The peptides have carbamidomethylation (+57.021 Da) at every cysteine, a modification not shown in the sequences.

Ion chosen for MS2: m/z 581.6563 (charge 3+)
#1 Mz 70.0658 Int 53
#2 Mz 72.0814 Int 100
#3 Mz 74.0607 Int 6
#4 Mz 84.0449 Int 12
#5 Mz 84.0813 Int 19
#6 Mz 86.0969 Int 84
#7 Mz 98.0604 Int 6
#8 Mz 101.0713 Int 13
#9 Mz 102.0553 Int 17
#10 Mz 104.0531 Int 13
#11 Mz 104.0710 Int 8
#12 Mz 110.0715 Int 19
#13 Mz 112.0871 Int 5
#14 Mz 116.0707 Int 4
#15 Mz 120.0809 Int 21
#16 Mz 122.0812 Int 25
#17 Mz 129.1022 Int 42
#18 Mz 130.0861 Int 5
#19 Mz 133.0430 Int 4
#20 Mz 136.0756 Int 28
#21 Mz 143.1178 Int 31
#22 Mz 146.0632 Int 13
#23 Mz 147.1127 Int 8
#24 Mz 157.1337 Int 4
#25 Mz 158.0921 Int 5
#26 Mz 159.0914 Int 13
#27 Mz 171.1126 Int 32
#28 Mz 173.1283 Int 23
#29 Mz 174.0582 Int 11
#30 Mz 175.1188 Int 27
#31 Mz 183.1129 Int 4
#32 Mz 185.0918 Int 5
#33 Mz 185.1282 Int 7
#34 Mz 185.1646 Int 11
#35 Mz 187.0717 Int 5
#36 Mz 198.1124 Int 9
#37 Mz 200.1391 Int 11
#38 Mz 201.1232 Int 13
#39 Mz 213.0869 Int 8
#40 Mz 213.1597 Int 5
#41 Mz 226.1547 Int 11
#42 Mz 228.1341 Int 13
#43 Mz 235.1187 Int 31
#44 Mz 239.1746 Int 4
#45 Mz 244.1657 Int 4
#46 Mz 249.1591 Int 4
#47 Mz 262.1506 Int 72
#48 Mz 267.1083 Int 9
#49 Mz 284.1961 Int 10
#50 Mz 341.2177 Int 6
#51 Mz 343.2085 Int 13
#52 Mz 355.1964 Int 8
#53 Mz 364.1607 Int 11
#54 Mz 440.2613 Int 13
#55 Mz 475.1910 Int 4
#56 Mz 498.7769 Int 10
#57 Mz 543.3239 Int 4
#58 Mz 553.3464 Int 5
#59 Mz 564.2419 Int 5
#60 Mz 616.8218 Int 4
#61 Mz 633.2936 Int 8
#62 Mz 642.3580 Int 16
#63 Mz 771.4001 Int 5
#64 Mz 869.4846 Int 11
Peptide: QLVQQGLGIFGGAIADR
Probability: 60%
Lower-ranked matches: nothing close
Observed mass: 1741.947 Da
Marked peaks:
- immonium V, 72.0814
- immonium Q-NH3, 84.0449
- immonium L/I, 86.0969
- a1, 101.0713
- immonium R-NH3, 112.0871
- immonium F, 120.0809
- y1-NH3, 158.0921
- y1, 175.1188
- internal-GLG, 228.1341
- internal-LGI, 284.1961
- b3, 341.2177

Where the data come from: For digestion, trypsin was used. The mass spectrometer used for acquisition was Q Exactive HF.